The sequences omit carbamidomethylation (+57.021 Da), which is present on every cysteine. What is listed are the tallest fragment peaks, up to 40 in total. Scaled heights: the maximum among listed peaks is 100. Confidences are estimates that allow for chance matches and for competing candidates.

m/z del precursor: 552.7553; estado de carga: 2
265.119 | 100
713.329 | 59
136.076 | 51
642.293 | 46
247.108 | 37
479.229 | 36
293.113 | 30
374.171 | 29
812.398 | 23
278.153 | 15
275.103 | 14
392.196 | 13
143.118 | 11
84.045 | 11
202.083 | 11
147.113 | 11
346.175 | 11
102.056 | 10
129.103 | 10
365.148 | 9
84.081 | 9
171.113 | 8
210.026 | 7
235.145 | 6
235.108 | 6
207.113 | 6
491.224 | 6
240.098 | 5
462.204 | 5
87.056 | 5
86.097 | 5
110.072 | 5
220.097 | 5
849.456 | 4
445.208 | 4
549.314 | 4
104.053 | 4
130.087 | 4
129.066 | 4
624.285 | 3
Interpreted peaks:
84.045  E-H2O immonium
84.081  K-NH3 immonium
87.056  N immonium
102.056  a(1)+
104.053  M immonium
129.103  y(1)-H2O+
130.087  y(1)-NH3+
136.076  Y immonium
143.118  internal-VA-CO
147.113  y(1)+
171.113  internal-VA
202.083  internal-SN
207.113  internal-AY-CO
235.108  internal-AY
265.119  a(2)+
275.103  b(2)-H2O+
278.153  y(2)+
293.113  b(2)+
365.148  internal-YSN
374.171  b(3)-H2O+
392.196  y(3)+
445.208  b(4)-H2O+
462.204  y(4)-NH3+
479.229  y(4)+
624.285  y(5)-H2O+
642.293  y(5)+
713.329  y(6)+
812.398  y(7)+
Best match: EYVAYSNMK (very strong, 99%)
Modifications: none; Monoisotopic mass: 1103.4957 Da; Intensity explained: 85%; Bonds covered: 7 of 8; Residues whose order the peaks leave open: E1-Y2

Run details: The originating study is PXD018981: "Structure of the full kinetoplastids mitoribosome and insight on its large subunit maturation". Species in the dataset: Leishmania tarentolae and Trypanosoma cruzi cruzi. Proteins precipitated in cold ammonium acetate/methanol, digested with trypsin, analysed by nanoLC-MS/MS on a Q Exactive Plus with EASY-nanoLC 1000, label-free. Cleaved with trypsin.